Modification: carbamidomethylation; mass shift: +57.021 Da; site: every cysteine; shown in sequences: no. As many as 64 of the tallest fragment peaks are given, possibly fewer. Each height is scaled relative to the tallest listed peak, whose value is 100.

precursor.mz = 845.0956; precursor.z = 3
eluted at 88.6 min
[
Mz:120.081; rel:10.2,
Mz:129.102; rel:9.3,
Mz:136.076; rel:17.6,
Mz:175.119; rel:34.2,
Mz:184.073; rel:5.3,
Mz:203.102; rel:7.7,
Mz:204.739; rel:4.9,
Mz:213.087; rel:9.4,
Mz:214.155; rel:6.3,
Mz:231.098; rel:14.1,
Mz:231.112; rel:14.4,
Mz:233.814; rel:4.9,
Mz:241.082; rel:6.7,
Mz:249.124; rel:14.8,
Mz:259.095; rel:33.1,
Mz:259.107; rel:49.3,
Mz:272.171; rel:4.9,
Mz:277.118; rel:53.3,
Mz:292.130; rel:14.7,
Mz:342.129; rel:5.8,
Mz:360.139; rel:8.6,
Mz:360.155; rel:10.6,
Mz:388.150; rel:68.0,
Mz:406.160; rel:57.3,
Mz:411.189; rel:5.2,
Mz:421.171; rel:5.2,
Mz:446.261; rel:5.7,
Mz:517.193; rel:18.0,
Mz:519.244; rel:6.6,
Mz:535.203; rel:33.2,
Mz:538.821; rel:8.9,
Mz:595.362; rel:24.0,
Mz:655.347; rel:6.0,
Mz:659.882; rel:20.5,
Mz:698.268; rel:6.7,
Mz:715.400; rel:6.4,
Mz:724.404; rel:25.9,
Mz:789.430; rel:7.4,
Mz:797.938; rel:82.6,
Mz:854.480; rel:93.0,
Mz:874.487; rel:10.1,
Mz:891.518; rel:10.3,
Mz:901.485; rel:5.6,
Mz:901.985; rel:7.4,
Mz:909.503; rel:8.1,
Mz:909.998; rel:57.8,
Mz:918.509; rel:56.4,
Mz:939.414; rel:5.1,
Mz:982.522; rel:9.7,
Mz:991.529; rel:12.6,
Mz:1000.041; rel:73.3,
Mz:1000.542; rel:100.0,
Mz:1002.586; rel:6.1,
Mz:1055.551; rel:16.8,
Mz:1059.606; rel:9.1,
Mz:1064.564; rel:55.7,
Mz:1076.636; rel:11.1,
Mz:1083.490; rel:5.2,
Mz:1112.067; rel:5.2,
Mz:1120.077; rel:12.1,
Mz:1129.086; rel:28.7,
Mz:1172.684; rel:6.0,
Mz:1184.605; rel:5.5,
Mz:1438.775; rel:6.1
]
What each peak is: {"120.08": "imm F", "136.08": "imm Y", "175.12": "y(1)", "231.10": "int EE-CO", "241.08": "int EE-H2O", "249.12": "int FE-CO", "259.10": "int EE", "259.11": "int FE-H2O", "277.12": "int FE", "292.13": "int YQ", "388.15": "b(3)-H2O", "406.16": "b(3)", "421.17": "int EYQ", "446.26": "y(8)²⁺", "517.19": "b(4)-H2O", "519.24": "int LFEE", "535.20": "b(4)", "538.82": "y(10)²⁺", "595.36": "y(11)²⁺", "659.88": "y(12)²⁺", "698.27": "b(5)", "715.40": "y(13)-H2O²⁺", "724.40": "y(13)²⁺", "789.43": "y(14)-NH3²⁺", "797.94": "y(14)²⁺", "854.48": "y(15)²⁺", "874.49": "y(8)-NH3", "891.52": "y(8)", "909.50": "y(16)-H2O²⁺", "910.00": "y(16)-NH3²⁺", "918.51": "y(16)²⁺", "939.41": "b(7)", "991.53": "y(17)-NH3²⁺", "1000.04": "y(17)²⁺", "1000.54": "y(17)²⁺+i", "1002.59": "y(9)-NH3", "1055.55": "y(18)-H2O²⁺", "1059.61": "y(10)-NH3", "1064.56": "y(18)²⁺", "1076.64": "y(10)", "1172.68": "y(11)-NH3"}
Top hit: [Acetyl]-FTDEYQLFEELGKGAFSVVRR (99%)
Mass error: +0.0 ppm
Matched intensity: 86%
Bonds covered: 11 of 20
Species: Homo sapiens
Neutral mass: 2532.265 Da
Stretches of unproven order: F1-D3, G12-K13, G14-R20

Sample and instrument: The sample was taken from Homo sapiens. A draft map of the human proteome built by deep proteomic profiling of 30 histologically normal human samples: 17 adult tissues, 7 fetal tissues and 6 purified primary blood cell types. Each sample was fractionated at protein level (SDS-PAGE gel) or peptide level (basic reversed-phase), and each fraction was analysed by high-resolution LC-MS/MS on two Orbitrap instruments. Sample details: clinical group: histologically normal; time: adult; material: frontal cortex; extract: basic reversed-phase peptide fractionation; method: basic reversed-phase fractionation, LTQ Orbitrap Elite; fraction: 11. Digestion of the proteins employed trypsin. Method used for fragmentation: HCD.